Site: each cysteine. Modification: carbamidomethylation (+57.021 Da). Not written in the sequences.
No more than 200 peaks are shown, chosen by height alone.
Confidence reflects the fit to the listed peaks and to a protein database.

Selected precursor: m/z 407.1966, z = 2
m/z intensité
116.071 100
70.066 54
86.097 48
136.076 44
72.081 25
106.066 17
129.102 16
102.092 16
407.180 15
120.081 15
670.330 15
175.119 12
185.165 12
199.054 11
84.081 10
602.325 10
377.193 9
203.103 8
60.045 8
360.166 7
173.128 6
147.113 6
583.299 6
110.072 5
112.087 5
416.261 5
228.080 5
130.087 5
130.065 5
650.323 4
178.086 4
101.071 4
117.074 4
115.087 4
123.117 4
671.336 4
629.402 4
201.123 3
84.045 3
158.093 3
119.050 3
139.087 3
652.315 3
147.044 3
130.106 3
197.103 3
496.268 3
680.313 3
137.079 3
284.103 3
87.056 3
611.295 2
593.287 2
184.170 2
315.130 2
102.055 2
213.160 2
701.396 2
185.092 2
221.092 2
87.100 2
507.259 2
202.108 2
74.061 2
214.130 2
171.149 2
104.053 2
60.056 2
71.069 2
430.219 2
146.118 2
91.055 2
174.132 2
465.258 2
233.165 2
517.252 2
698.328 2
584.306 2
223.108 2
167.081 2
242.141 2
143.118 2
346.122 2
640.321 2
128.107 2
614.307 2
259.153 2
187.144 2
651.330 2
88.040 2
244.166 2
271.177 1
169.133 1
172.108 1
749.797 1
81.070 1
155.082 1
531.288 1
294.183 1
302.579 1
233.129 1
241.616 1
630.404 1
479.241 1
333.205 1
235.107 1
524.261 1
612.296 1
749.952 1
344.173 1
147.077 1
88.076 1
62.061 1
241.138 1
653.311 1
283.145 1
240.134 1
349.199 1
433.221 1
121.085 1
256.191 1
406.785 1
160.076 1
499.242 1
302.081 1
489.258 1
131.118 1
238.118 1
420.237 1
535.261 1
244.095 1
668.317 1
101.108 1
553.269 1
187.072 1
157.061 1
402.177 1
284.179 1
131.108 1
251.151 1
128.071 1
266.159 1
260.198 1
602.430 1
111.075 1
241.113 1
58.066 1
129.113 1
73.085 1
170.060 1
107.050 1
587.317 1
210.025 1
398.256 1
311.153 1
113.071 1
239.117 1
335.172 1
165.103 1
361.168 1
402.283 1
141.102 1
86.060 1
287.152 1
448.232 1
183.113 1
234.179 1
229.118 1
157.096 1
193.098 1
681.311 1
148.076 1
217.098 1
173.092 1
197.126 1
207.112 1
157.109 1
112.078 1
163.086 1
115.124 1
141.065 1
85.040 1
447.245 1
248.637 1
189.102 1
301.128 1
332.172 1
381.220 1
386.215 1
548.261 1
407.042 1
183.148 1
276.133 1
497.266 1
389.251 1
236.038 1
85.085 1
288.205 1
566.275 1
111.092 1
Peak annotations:
mz,ion
116.071,y1 +P
203.103,y2 +S
650.323,y6
221.092,b2 +YG
377.193,b3 +R
524.261,b4 +F
611.295,b5 +S
698.328,b6 +S
185.092,y2-H2O
360.166,b3-NH3
593.287,b5-H2O
680.313,b6-H2O
193.098,a2
349.199,a3
496.268,a4
583.299,a5
670.330,a6
207.112,internal-FS-CO
214.130,internal-GR
217.098,internal-FS-H2O
235.107,internal-FS
448.232,internal-GRFS
60.045,immonium S
70.066,immonium P
112.087,immonium R-NH3
120.081,immonium F
129.113,immonium R
136.076,immonium Y
71.069,immonium P 13C
117.074,y1 13C
121.085,immonium F 13C
137.079,immonium Y 13C
361.168,b3-NH3 13C
584.306,a5 13C
612.296,b5 13C
651.330,y6 13C
671.336,a6 13C
681.311,b6-H2O 13C
Best hit: YGRFSSP [98%]
Monoisotopic mass: 812.3817 Da
Share of listed intensity explained: 42%
Measured neutral mass: 812.379 Da
Order not shown by the fragments: none

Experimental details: The proteins underwent trypsin digestion. The instrument was Q Exactive HF, and the fragmentation method was HCD.